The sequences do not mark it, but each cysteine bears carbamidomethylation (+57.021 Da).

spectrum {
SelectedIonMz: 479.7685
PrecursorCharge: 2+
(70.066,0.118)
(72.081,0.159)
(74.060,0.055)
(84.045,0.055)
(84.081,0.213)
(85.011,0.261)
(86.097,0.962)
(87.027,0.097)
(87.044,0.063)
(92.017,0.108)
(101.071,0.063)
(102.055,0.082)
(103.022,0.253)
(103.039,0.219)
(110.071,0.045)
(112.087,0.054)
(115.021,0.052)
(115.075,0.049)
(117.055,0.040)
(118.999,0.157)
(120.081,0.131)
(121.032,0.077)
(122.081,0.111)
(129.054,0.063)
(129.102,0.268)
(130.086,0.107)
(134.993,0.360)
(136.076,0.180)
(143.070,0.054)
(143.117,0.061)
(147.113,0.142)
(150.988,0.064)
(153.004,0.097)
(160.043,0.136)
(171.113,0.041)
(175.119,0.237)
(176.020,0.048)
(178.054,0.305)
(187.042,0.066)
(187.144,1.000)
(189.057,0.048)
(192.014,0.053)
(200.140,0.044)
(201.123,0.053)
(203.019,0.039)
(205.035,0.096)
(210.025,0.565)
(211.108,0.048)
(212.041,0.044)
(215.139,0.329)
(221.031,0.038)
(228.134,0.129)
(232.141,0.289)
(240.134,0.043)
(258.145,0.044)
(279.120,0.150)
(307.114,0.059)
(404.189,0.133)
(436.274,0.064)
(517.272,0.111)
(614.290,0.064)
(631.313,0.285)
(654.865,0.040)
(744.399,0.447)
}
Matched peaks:
m/z 187.144: a(2)
m/z 86.097: imm(L/I)
m/z 744.399: y(7)
m/z 215.139: b(2)
m/z 232.141: y(2)
m/z 631.313: y(6)
m/z 175.119: y(1)
m/z 404.189: y(4)
m/z 517.272: y(5)
m/z 614.290: y(6)-17
m/z 74.060: a(1)
m/z 112.087: imm(R-17)
Plausible peptides:
1. TIINLGDGR: 99%
Mods: none; Matched intensity: 40%; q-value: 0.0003; Source protein: tRNA pseudouridine(38/39) synthase (DEG1, P31115); Order not shown by the fragments: T1-I2, G6-D7

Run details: Species listed for the study: Chlamydomonas reinhardtii and Saccharomyces cerevisiae. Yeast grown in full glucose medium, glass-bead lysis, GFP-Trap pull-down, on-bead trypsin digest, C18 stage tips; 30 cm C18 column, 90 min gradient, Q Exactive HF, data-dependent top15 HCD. The sample: material: cell lysate; medium: full medium with 2% glucose; extract: GFP-Trap co-immunoprecipitation, on-bead tryptic digest. The protease here was trypsin. What were the spectra measured on? Q Exactive HF. Where isotope peaks gave a fragment's charge, it was converted to its singly charged m/z.